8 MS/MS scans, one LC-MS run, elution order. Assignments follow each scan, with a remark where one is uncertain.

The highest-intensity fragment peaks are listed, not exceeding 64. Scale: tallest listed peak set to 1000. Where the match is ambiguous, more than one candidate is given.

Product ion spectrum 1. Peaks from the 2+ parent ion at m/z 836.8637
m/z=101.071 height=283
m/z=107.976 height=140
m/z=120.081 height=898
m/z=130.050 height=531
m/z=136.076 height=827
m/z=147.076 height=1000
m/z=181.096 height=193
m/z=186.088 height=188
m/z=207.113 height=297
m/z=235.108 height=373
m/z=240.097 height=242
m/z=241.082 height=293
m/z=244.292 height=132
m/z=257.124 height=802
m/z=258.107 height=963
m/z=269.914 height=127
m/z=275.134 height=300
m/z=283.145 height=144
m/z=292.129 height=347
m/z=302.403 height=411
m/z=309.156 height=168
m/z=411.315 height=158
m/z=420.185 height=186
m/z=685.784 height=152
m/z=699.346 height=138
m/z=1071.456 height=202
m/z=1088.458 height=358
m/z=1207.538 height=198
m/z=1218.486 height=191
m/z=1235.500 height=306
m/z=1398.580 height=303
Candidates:
1. FSGQLNSHGC[+57.0215]FYQQ (highly likely, 90%)
Fragment annotation: 101.07 immonium Q | 120.08 immonium F | 130.05 y1-NH3 | 136.08 immonium Y | 147.08 y1 | 186.09 GQ internal | 207.11 a2 | 235.11 b2 | 257.12 y2-H2O | 258.11 y2-NH3 | 275.13 y2 | 292.13 b3 | 420.19 b4 | 1088.46 b10 | 1398.58 b12

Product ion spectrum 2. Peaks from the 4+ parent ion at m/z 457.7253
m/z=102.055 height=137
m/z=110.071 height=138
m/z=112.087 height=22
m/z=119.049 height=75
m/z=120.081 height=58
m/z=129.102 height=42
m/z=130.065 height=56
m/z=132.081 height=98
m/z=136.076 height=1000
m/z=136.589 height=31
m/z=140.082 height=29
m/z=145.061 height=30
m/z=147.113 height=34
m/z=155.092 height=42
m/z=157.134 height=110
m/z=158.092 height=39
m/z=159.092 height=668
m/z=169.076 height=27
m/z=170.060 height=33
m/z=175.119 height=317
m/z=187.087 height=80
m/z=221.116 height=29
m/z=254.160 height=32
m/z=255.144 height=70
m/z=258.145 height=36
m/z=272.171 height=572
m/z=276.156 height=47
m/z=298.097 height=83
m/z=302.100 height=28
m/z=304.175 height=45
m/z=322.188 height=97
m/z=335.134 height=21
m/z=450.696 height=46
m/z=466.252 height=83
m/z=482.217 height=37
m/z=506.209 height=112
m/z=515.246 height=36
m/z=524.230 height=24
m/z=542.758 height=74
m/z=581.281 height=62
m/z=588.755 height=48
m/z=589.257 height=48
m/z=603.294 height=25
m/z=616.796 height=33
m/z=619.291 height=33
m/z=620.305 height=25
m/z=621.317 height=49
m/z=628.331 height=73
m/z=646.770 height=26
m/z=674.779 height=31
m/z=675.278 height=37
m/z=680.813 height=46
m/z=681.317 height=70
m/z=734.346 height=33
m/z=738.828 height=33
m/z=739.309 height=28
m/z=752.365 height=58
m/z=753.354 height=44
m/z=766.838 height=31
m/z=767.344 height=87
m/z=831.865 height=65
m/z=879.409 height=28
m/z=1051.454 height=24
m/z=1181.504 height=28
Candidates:
1. DGKVDIVYGNWN[+0.9840]GPHR (about even, 50%)
2. DGKVDIVYGNWN[+0.9840]GHPR (less likely, 20%)
Fragment annotation, assuming the first: 110.07 immonium H | 112.09 immonium R-NH3 | 136.08 immonium Y | 145.06 a2 | 158.09 y1-NH3 | 159.09 immonium W | 175.12 y1 | 335.13 YGN internal | 466.25 y4 | 515.25 b5 | 581.28 y5 | 628.33 b6

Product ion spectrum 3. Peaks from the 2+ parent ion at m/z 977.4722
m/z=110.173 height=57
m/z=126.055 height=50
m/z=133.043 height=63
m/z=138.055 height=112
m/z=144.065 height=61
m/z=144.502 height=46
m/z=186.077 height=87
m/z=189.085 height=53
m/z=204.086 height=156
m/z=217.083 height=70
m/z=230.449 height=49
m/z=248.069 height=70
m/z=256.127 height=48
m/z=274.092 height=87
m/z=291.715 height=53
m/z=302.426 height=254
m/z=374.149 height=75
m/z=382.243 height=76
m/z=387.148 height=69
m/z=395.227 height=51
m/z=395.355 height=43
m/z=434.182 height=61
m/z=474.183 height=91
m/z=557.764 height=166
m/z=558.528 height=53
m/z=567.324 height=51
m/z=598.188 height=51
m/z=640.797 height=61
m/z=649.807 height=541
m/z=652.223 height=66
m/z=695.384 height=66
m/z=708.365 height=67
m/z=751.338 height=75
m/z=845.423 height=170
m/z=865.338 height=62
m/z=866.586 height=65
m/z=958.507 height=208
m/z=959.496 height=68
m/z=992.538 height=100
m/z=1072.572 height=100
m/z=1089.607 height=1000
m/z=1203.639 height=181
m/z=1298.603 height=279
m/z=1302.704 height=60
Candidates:
1. STDTSC[+57.0215]VNPPTVQNAHIL (highly likely, 90%)
Fragment annotation: 133.04 immonium C(cam) | 189.09 b2 | 374.15 C[+57.0215]VN internal | 382.24 y3 | 387.15 b4-H2O | 395.23 PPTV internal | 474.18 b5-H2O | 567.32 y5 | 652.22 b6 | 695.38 y6 | 865.34 b8 | 992.54 y9 | 1072.57 y10-NH3 | 1089.61 y10 | 1203.64 y11 | 1302.70 y12

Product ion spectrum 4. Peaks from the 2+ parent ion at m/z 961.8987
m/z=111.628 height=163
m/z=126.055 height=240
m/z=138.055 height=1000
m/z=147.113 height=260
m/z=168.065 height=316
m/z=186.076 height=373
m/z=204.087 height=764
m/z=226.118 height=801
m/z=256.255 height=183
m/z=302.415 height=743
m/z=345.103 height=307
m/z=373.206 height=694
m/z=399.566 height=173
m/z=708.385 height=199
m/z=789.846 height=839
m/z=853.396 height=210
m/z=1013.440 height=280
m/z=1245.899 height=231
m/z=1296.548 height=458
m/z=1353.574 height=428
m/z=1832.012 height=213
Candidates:
1. DNDPQGPWC[+57.0215]YTTDPEK (highly likely, 90%)
Fragment annotation: 147.11 y1 | 345.10 b3 | 373.21 y3 | 789.85 y13^2 | 853.40 y7 | 1296.55 y10 | 1353.57 y11

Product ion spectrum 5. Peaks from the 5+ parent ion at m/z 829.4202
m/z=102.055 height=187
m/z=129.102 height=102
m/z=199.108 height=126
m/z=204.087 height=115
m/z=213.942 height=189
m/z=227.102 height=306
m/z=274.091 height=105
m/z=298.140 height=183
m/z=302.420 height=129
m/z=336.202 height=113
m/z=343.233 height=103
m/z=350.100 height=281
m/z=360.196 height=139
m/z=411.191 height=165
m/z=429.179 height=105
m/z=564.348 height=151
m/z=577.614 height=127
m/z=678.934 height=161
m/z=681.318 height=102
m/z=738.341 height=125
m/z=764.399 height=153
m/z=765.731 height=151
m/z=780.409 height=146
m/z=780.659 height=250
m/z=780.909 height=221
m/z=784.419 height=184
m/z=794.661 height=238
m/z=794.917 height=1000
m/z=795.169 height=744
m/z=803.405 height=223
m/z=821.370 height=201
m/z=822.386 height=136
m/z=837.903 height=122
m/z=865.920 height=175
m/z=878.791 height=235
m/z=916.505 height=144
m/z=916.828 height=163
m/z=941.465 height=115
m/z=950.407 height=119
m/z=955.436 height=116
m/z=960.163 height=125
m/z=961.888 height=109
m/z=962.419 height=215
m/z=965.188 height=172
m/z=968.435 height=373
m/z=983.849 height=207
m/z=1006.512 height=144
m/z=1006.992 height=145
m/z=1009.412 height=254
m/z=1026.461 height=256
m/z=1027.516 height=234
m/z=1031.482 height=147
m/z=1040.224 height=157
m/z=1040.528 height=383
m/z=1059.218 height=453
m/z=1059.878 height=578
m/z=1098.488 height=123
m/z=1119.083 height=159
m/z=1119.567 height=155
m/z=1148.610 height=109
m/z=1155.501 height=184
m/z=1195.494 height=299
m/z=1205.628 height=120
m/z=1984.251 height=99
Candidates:
1. VHVSEEGTEPEAMLQVLGPKPALPAGTEDTAK[+57.0215]EDAANRK (less likely, 30%)
Fragment annotation: 102.06 immonium E | 129.10 y1-H2O | 298.14 PEA internal | 336.20 b3 | 411.19 b8-H2O^2 | 429.18 PEAM internal | 577.61 y16^3 | 681.32 b6 | 738.34 b7 | 803.41 y7 | 821.37 b8-H2O | 865.92 y16^2 | 878.79 y25^3 | 916.51 y26^3 | 950.41 b9-H2O | 960.16 y27^3 | 968.44 b9 | 983.85 y28^3 | 1006.51 y19^2 | 1059.22 y30^3 | 1119.08 y21^2

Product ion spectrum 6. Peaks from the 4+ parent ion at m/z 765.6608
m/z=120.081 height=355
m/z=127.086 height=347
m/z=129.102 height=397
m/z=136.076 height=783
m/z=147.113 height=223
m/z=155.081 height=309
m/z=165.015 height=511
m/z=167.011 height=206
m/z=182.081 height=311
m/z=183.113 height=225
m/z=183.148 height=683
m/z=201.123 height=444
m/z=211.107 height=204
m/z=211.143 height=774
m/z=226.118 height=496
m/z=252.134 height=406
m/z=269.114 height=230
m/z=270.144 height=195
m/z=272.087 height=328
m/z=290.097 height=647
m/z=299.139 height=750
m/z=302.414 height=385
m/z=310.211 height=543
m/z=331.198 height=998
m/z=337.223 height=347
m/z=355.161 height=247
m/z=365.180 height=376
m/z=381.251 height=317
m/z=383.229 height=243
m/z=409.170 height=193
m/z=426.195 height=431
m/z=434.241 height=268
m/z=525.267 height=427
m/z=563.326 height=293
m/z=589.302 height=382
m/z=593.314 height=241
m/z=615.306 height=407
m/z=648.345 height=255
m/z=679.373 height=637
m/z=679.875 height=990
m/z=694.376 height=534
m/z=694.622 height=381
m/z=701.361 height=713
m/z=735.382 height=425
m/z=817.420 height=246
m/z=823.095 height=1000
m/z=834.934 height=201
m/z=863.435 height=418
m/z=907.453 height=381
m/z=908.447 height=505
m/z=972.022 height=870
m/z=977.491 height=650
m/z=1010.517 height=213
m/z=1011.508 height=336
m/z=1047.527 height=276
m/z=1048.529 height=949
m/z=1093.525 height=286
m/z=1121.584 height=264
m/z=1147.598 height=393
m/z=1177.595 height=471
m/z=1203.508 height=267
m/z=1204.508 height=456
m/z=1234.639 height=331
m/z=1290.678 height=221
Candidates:
1. EVGPPLPQEAVPLQK[+57.0215]ELPSLQHPNEQK (less likely, 35%)
Fragment annotation: 129.10 y1-H2O | 147.11 y1 | 201.12 a2 | 211.11 b2-H2O | 252.13 GPP internal | 310.21 VPL internal | 355.16 PQE internal | 365.18 b4-H2O | 381.25 AVPL internal | 426.20 PQEA internal | 525.27 PQEAV internal | 589.30 y10^2 | 615.31 y5 | 648.35 y16^3 | 694.38 y24^4 | 694.62 y24^4 13C | 701.36 y12-H2O^2 | 823.10 y21^3 | 972.02 y16^2 | 1121.58 y19^2 | 1177.60 y10 | 1290.68 y11

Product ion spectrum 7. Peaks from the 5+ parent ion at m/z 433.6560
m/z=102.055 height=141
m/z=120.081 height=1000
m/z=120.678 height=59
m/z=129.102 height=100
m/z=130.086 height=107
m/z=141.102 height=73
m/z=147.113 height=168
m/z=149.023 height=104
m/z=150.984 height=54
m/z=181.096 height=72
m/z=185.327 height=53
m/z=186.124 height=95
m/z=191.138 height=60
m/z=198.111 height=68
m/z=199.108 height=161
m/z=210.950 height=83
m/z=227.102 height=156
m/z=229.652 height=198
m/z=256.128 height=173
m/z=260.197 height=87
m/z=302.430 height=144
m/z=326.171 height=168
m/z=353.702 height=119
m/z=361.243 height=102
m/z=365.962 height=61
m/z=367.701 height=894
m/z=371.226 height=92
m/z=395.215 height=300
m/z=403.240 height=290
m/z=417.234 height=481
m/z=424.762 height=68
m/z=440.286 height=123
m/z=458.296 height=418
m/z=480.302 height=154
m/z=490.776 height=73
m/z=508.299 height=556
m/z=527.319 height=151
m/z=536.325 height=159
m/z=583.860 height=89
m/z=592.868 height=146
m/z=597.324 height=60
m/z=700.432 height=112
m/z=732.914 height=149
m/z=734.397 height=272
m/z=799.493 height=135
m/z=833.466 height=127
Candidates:
1. RTHLPEVFLSK[+57.0215]VLEPTLK (more likely than not, 75%)
Fragment annotation: 102.06 immonium E | 120.08 immonium F | 129.10 y1-H2O | 130.09 y1-NH3 | 147.11 y1 | 181.10 PT-H2O internal | 198.11 b3^2 | 199.11 PT internal | 227.10 PE internal | 229.65 y4^2 | 260.20 y2 | 326.17 PEV internal | 361.24 y3 | 367.70 b6^2 | 395.22 b3 | 417.23 b7^2 | 440.29 y4-H2O | 458.30 y4 | 480.30 a4 | 490.78 b8^2 | 508.30 b4 | 527.32 y9-H2O^2 | 536.33 y9^2 | 583.86 y10-H2O^2 | 592.87 y10^2 | 700.43 y6 | 732.91 b12^2 | 734.40 b6 | 799.49 y7 | 833.47 b7

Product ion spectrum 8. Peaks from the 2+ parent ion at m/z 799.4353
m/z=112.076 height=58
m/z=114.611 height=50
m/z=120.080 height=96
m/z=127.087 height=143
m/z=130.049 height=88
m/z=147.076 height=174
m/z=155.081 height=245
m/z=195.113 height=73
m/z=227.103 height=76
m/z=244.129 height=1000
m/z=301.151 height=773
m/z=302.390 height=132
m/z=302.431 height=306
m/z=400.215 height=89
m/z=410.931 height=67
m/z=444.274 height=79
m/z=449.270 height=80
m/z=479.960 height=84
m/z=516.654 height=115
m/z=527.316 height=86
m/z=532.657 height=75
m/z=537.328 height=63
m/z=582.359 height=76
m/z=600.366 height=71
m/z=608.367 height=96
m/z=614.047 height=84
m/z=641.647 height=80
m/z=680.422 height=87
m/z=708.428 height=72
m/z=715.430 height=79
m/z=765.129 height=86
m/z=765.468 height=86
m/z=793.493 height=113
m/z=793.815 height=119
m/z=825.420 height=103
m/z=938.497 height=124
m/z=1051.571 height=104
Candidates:
1. TPGAAANLELIFVGPQ (highly likely, 90%)
Fragment annotation: 120.08 immonium F | 127.09 PG-CO internal | 130.05 y1-NH3 | 147.08 y1 | 155.08 PG internal | 227.10 y2-NH3 | 244.13 y2 | 301.15 y3 | 400.22 y4 | 825.42 b9 | 938.50 b10 | 1051.57 b11

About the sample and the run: The sample is from Homo sapiens. Enzymatic digestion was performed using trypsin. Fragment spectra were generated by HCD and measured on Q Exactive HF-X.